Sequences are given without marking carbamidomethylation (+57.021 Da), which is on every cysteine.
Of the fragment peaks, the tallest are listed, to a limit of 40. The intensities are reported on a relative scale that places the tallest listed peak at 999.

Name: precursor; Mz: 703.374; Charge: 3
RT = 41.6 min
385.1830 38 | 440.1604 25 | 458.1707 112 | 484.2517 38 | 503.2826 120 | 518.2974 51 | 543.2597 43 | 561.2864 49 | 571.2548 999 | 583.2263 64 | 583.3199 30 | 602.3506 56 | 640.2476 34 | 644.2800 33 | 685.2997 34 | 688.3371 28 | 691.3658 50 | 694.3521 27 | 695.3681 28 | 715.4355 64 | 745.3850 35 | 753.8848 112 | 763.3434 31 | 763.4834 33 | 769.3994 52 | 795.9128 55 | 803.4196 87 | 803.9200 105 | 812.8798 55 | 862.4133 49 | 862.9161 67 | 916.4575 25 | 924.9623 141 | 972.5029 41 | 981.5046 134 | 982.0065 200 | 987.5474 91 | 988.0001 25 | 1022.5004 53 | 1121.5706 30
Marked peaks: 503.28 is y(4) | 602.35 is y(5) | 715.44 is y(6) | 987.55 is y(9) | 745.39 is y(15)(2+) | 795.91 is y(16)(2+) | 518.30 is b(4) | 1022.50 is b(10) | 1121.57 is b(11) | 982.01 is y(19)-NH3(2+)
First choice: QYLITGGTGMVGSQLVNEIK (good, 90%)
Mods: none | Intensity explained: 23% | Neutral mass: 2107.100 Da | Order taken from the database: Q1-I4, G6-M10, G12-Q14, N17-K20

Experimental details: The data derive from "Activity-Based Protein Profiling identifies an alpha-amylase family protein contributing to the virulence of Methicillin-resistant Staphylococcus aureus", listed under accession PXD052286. Taxonomy: Staphylococcus aureus. Conditions of this sample: strain: USA300 JE2; material: cells; medium: tryptic soy agar with 100 mM MgCl2; time: 24 h growth; extract: streptavidin enrichment of probe-labelled proteins. Digested with trypsin. Acquisition: CID on LTQ Orbitrap.